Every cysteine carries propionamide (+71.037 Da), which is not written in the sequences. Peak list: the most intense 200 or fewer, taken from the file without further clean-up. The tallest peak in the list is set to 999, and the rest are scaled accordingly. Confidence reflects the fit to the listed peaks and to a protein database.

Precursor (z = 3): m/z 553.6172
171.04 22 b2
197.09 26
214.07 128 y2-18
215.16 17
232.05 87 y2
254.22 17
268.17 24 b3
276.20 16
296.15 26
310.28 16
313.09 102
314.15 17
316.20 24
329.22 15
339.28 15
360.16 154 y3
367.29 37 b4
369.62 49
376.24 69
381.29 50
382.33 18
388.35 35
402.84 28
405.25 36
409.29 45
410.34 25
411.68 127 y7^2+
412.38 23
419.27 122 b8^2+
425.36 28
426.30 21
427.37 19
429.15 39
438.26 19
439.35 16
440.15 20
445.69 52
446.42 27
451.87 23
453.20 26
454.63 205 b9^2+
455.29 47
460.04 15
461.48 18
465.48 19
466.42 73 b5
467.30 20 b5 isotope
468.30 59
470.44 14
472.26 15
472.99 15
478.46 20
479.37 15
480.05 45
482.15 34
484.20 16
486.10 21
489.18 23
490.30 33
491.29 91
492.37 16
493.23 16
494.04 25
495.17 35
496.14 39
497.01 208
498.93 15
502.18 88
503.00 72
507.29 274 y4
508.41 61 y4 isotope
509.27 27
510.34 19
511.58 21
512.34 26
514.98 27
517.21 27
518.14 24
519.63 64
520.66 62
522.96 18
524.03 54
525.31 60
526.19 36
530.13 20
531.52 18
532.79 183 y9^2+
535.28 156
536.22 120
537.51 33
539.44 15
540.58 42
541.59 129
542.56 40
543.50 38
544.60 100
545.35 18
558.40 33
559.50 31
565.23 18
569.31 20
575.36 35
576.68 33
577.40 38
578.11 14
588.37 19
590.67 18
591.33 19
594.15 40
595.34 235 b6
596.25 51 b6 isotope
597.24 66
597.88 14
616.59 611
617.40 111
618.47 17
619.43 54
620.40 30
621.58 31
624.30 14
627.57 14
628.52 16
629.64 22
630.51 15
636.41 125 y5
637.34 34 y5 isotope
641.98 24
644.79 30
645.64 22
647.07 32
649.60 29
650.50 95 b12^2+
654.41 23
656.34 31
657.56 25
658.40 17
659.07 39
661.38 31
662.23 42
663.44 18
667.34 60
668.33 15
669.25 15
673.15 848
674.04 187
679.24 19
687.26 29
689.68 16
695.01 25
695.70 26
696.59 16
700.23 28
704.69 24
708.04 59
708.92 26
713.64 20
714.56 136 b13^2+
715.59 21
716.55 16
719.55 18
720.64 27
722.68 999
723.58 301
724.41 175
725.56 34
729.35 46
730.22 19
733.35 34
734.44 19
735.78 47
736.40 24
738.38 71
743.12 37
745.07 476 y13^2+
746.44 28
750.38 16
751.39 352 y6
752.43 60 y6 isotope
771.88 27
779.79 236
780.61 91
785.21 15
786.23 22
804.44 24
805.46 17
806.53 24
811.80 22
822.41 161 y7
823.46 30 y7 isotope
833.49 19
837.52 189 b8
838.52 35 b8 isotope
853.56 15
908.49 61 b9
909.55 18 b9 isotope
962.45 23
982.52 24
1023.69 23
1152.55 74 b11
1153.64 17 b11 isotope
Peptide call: VAPVVEEIADEFQGR, 0.99
Modifications: none
Theoretical neutral mass: 1657.8312 Da
Mass error: -0.8 ppm
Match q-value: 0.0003
Precursor neutral mass: 1657.830 Da

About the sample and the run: Conditions of this sample: run type: fraction series; organism: Methanosaeta and Candidatus Velamenicoccus archaeovorus (enrichment culture); material: cells; medium: methanogenic medium with limonene as carbon source; fraction: gel slice 10. Digestion of the proteins employed trypsin. Instrument: LTQ Orbitrap Velos; fragmentation: CID. MS2 resolution: low (0.5 m/z tolerance).